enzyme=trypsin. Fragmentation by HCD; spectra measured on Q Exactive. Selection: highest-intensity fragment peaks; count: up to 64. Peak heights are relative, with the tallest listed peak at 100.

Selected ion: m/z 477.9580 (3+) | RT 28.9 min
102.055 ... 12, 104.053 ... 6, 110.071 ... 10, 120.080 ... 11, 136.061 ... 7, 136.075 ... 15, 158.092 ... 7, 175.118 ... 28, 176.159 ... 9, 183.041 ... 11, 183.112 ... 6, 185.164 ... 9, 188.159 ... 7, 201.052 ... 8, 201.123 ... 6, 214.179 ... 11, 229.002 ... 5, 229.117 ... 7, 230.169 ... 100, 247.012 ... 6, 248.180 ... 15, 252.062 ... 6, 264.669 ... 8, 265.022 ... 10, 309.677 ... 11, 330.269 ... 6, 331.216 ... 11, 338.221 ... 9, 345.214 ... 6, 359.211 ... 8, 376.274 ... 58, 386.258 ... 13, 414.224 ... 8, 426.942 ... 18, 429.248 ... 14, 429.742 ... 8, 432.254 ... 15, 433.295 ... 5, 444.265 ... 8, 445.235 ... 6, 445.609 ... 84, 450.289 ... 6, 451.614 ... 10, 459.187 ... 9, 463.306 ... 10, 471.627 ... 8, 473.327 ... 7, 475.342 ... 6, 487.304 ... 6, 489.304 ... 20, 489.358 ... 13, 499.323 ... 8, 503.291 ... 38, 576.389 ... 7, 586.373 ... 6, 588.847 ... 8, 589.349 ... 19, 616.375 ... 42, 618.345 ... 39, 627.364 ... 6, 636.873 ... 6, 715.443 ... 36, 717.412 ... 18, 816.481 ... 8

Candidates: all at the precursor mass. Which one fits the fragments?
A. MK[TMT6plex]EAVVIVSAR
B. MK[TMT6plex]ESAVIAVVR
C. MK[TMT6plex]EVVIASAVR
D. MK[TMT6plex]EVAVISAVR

Option C: MK[TMT6plex]EVVIASAVR. Matched fragment ions of the b and y series: 6 for A, 4 for B, 11 for C and 9 for D.

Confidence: 0.99
Peak annotations:
* 175.118 = y1
* 432.254 = y4
* 503.291 = y5
* 616.375 = y6
* 715.443 = y7
* 489.304 = b2
* 618.345 = b3
* 309.677 = b3++
* 717.412 = b4
* 359.211 = b4++
* 816.481 = b5
* 158.092 = y1-NH3
* 586.373 = int K[TMT6plex]EV
* 102.055 = E immonium
* 104.053 = M immonium
* 230.169 = cleaved tag